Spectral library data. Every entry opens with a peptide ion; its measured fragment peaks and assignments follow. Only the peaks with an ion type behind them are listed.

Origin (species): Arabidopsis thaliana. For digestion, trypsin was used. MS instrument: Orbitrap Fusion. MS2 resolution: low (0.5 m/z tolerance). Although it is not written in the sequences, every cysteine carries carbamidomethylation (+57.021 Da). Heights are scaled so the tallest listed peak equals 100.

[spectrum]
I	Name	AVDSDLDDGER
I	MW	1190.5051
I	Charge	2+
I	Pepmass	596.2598
     peak_mz       height   Annotation
      143.17         38.6           a2
      171.09         16.5           b2
      175.18          6.2           y1
      304.25          3.3           y2
      361.22         25.3           y3
      476.21         21.9           y4
      477.21          4.2   y4 isotope
      587.45          4.4 precursor-H2O(2+)
      591.24         12.0           y5
      592.27          3.3   y5 isotope
      704.31         28.6           y6
      705.37         10.0   y6 isotope
      819.41         17.3           y7
      820.36          4.8   y7 isotope
      906.33         33.4           y8
      907.41         14.6   y8 isotope
     1003.36          8.7       y9-H2O
     1004.41         11.6       y9-NH3
     1021.36        100.0           y9
     1022.43         43.4   y9 isotope
Conf.: high, 99%

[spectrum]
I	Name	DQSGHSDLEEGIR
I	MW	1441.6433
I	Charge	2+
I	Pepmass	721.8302
     peak_mz       height   Annotation
      244.07         13.7           b2
      345.26         15.2           y3
      519.45         16.9   y9-H2O(2+)
      528.48         24.9       y9(2+)
      594.34         12.9       b6-H2O
      600.39         34.8      y11(2+)
      713.09         48.0 precursor-H2O(2+)
      716.52         24.7           y6
      831.50         28.9           y7
      832.37         17.2   y7 isotope
      918.45        100.0           y8
      919.49         34.4   y8 isotope
     1112.47         29.7          y10
     1113.46         14.6  y10 isotope
     1199.54         37.7          y11
     1200.54         23.1  y11 isotope
Conf.: high, 99%

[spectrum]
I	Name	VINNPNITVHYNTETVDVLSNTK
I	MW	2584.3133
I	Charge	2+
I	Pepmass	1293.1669
     peak_mz       height   Annotation
      248.14         30.1           y2
      327.14         28.4           b3
      441.40         51.8           b4
      449.18         92.7           y4
      562.35         61.2           y5
      635.33         24.7       b6-NH3
      661.35         56.2           y6
      765.40         28.7           b7
      776.59         50.4           y7
      875.37         26.5           y8
      911.34         29.9      y16(2+)
     1073.46        100.0      y19(2+)
     1102.72         25.7          b10
     1620.88         53.6          y14
Conf.: high, 99%

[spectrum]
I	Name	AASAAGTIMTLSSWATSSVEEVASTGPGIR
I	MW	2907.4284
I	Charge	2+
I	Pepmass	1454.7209
     peak_mz       height   Annotation
      442.23         50.3           y4
      499.18         74.5           y5
      512.30         56.7       b7-H2O
      530.24         60.8           b7
      600.36         40.8           y6
      625.32        100.0       b8-H2O
      626.24         41.8 b8-H2O isotope
      643.36         44.6           b8
      687.45         82.7           y7
      688.34         33.8   y7 isotope
      758.51         83.9           y8
      857.48         57.7           y9
      986.52         42.8          y10
     1115.59         59.5          y11
     1301.69         53.3          y13
     1302.74         35.1  y13 isotope
     1388.68         43.8          y14
     1489.72         34.3          y15
     1560.83         61.7          y16
     1561.80         61.3  y16 isotope
Conf.: high, 99%

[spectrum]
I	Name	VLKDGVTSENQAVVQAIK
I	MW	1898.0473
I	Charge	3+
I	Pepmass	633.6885
     peak_mz       height   Annotation
      129.22         41.8       y1-H2O
      147.11         25.2           y1
      185.21         42.8           a2
      213.16         21.4           b2
      260.25         22.1           y2
      331.26         31.1           y3
      442.29         26.9       y4-NH3
      459.34         38.0           y4
      558.41         78.9           y5
      559.41         36.5   y5 isotope
      577.60         20.1  b11-H2O(2+)
      584.41         21.3           a6
      586.58         20.7      b11(2+)
      612.45         32.3           b6
      657.45         82.4           y6
      658.46         42.3   y6 isotope
      713.48         21.1           b7
      728.51        100.0           y7
      729.51         40.8   y7 isotope
      839.58         24.1       y8-NH3
      856.55         34.7           y8
      970.52         22.9           y9
Conf.: high, 99%

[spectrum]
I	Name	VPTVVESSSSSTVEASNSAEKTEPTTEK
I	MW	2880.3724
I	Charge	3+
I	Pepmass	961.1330
     peak_mz       height   Annotation
      197.07         13.4           b2
      199.15         16.1       b4(2+)
      298.15         37.2           b3
      369.23         17.1           a4
      397.16         36.1           b4
      575.33         44.7           y5
      576.33         14.7   y5 isotope
      704.39         17.9           y6
      805.42         22.7           y7
      861.30         12.6      y16(2+)
      875.07         12.5      b18(2+)
      928.19         29.3      y27(3+)
      933.48         12.2           y8
      998.68         19.0      y19(2+)
     1042.26         56.7      y20(2+)
     1062.55         18.6           y9
     1085.34         27.4      y21(2+)
     1120.28         24.6  y22-H2O(2+)
     1128.95         45.7      y22(2+)
     1193.71        100.0      y23(2+)
     1243.22         76.0      y24(2+)
     1292.51         22.6      y25(2+)
     1334.60         13.6          y12
     1343.61         47.5      y26(2+)
     1421.71         16.3          y13
     1492.78         20.2          y14
     1621.82         12.9          y15
Conf.: high, 99%